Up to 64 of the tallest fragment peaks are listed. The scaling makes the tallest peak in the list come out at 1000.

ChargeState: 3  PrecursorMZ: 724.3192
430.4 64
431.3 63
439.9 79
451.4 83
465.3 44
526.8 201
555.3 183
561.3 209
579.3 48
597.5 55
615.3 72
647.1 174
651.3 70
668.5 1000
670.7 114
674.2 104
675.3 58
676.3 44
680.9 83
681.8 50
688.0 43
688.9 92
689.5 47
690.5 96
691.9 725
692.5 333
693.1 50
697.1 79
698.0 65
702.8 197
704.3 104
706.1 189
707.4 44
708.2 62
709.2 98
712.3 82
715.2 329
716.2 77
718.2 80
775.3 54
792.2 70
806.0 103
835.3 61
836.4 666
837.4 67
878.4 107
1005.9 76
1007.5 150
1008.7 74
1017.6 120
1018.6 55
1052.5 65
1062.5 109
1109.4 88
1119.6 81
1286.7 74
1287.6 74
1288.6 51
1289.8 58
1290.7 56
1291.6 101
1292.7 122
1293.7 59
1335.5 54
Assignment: (+304.21)-C(+57.02)WGQPEGPYAC(+57.02)PEC(+57.02)R (very high)
PTMs: a TMTpro tag on the N-terminus, carbamidomethylation on C1, carbamidomethylation on C11 and carbamidomethylation on C14
Calculated mass: 2169.9355 Da
Precursor error: +0.1 ppm
Cleavages seen: 8 of 14
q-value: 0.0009
Species: Homo sapiens
Order not shown by the fragments: P5-E6, P8-Y9, A10-C11, P12-R15
Marked peaks: 561.3 -> y4, 792.2 -> y6, 1052.5 -> y8, 526.8 -> y8^2, 1109.4 -> y9, 555.3 -> y9^2, 1335.5 -> y11, 668.5 -> y11^2, 465.3 -> b1, 651.3 -> b2, 708.2 -> b3, 836.4 -> b4, 1062.5 -> b6, 1119.6 -> b7, 806.0 -> b11^2, 704.3 -> y5-NH3, 775.3 -> y6-NH3, 690.5 -> b9^2 or b3-H2O, 837.4 -> b4 iso1

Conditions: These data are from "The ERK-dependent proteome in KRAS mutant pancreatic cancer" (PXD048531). This sample is of Homo sapiens origin. The study maps ERK-dependent protein and phosphosite changes in KRAS mutant pancreatic cancer cell lines treated with the selective ERK1/2 inhibitor SCH772984 or DMSO for 1 and 24 h. Each cell line forms one TMTpro 16-plex set (quadruplicates per condition and time), fractionated by high-pH reversed phase and analysed for global proteome and Fe-NTA/TiO2-enriched phosphoproteome. Recorded for this sample: material: cultured cells; health: pancreatic ductal adenocarcinoma (KRAS mutant); extract: total peptides (global proteome); multiplexed conditions: SCH772984 1 uM vs vehicle (DMSO), 1 h and 24 h; fraction: 15. Protease used: trypsin. Instrument = Orbitrap Fusion Lumos; fragmentation = CID. The fragment scans are low resolution (about ±0.5 m/z).